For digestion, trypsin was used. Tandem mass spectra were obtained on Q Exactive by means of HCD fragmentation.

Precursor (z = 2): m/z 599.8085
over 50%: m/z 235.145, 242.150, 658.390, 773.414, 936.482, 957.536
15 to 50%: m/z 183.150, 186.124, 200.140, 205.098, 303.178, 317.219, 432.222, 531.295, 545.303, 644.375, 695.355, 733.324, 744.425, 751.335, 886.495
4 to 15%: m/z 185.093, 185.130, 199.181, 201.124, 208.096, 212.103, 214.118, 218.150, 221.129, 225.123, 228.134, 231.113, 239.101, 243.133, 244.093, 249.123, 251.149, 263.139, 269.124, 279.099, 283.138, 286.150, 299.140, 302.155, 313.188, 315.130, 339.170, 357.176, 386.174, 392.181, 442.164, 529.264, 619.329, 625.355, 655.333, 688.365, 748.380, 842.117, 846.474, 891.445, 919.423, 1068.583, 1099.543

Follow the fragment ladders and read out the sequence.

The precursor's neutral mass is 1197.602 Da, given m/z 599.8085 and charge 2+.

y ions in order from the C-terminus, measured from water plus a proton (19.018):
y2 303.178: +284.160 = a gap that may be Q + R (this step gives no order)
y3 432.222: +129.044 = E
y4 545.303: +113.081 = L/I
y5 658.390: +113.087 = L/I
y6 773.414: +115.024 = D
y7 936.482: +163.068 = Y
y8 1099.543: +163.061 = Y
The last y ion falls 99.07 short of MH+, which corresponds to V

These singly charged ions give only part of the sequence: VYYDLLE{284.160}. L stands for leucine or isoleucine, which have the same mass.

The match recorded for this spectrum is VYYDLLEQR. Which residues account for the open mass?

Gap 284.160 -> QR (284.160)
Its calculated mass is 1197.603 Da, and the precursor gives 1197.602.

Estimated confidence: secure
Matched peaks: 235.145 a2 | 263.139 b2 | 286.150 y2-NH3 | 303.178 y2 | 392.181 int(YDL) | 432.222 y3 | 442.164 int(YYD) | 545.303 y4 | 658.390 y5 | 773.414 y6 | 936.482 y7 | 1099.543 y8